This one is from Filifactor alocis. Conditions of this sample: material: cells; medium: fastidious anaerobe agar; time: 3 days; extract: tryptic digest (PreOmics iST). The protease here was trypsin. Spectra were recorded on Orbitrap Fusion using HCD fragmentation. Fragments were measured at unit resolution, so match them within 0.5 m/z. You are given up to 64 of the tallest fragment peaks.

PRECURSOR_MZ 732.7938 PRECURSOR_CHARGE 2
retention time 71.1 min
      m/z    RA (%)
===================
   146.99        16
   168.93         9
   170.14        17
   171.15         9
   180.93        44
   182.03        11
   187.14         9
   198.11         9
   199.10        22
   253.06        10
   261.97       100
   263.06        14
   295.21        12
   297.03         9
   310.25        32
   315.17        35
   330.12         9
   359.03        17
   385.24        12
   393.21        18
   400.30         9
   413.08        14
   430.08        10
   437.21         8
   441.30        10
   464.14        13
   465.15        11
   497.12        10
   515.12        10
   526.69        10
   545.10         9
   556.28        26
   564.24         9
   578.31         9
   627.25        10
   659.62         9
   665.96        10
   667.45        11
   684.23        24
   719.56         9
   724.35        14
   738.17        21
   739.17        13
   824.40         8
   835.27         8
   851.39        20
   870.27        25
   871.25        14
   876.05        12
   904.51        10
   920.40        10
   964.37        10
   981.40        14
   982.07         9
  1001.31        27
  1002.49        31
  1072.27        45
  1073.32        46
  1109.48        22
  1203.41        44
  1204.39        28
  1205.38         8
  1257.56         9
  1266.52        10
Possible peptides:
1. NM[Oxidation]MAMWQDMYK (prob. 98%)
Elemental formula: C62H93N15O18S4; Calculated monoisotopic mass: 1463.5706 Da; Matched intensity: 36%; Residues whose order the peaks leave open: N1-M2, D8-M9
Peak labels: 146.99 (y1), 261.97 (b2), 310.25 (y2), 464.14 (b4), 556.28 (y4), 684.23 (y5), 870.27 (y6), 871.25 (y6 13C), 1001.31 (y7), 1072.27 (y8), 1203.41 (y9), 1204.39 (y9 13C)